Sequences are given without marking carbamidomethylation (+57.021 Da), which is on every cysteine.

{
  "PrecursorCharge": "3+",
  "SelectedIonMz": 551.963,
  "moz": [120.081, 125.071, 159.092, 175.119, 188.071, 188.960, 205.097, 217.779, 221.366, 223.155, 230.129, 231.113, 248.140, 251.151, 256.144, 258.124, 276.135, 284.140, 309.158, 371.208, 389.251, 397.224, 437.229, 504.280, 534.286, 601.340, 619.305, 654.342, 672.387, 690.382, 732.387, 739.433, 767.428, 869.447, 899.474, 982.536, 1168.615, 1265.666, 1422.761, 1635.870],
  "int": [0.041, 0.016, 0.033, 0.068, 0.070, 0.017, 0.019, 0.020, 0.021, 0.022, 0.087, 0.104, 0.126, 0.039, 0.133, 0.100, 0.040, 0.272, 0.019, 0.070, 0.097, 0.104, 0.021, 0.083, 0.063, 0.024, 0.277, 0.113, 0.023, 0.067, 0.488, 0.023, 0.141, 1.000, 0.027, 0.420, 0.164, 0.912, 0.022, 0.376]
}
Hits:
1. QFLPWIHIDDLTR - 99%
Modifications: none; Molecular formula: C78H116N20O20; Bonds covered: 10 of 12; Stretches of unproven order: Q1-F2, L11-T12
Fragment assignments: imm F 120.081, imm W 159.092, y1+ 175.119, internal-IH-CO 223.155, a2+ 248.140, internal-IH 251.151, internal-PW-CO 256.144, b2-H2O+ 258.124, b2+ 276.135, internal-PW 284.140, b3-H2O+ 371.208, y3+ 389.251, internal-LPW 397.224, internal-WIH 437.229, y4+ 504.280, internal-PWIH 534.286, y5+ 619.305, b5-H2O+ 654.342, y6+ 732.387, b6-H2O+ 767.428, y7+ 869.447, y8+ 982.536, y9+ 1168.615, y10+ 1265.666

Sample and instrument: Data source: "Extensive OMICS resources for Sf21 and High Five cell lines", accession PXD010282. Organisms in this study: Spodoptera frugiperda and Trichoplusia ni. Sample details: strain: High Five; material: cells; extract: tryptic peptides, high pH reversed-phase prefractionated; method: MaxQuant Andromeda peak list, HCD FTMS. The digestion used trypsin. Charge deconvolution was applied to those fragments whose charge was readable.